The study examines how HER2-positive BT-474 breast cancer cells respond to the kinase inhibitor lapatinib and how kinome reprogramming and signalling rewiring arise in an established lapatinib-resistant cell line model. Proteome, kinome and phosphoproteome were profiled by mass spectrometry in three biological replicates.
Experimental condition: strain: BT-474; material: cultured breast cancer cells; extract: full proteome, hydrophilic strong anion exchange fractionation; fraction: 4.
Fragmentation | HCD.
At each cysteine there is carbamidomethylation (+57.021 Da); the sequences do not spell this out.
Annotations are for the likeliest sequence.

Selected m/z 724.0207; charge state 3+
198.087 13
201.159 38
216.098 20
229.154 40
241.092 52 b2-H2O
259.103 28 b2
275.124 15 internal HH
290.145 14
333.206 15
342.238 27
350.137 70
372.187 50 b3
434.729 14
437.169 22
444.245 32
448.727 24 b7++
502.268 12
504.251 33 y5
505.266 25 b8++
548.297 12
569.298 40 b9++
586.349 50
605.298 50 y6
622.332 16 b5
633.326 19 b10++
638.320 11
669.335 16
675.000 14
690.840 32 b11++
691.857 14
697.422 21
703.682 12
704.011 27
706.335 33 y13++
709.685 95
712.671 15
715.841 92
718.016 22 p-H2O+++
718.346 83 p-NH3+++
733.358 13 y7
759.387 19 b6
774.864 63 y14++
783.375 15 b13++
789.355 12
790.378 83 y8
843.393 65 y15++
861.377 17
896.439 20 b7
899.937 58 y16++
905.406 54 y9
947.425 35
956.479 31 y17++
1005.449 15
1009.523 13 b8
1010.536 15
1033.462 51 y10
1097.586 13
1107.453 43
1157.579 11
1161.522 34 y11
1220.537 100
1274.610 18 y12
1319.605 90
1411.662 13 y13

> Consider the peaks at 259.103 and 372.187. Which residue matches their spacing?
Here the gap is 113.084, a match for leucine or isoleucine (L/I) with its residue mass of 113.084.

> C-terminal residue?
R, that is, arginine.

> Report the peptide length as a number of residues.
The peptide is 19 residues long.

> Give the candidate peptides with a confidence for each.
  (carb)-SQILHHHLQQDGQTGSGQR | 99%

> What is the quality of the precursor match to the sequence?
Calc. m/z 724.0214, error -1.0 ppm.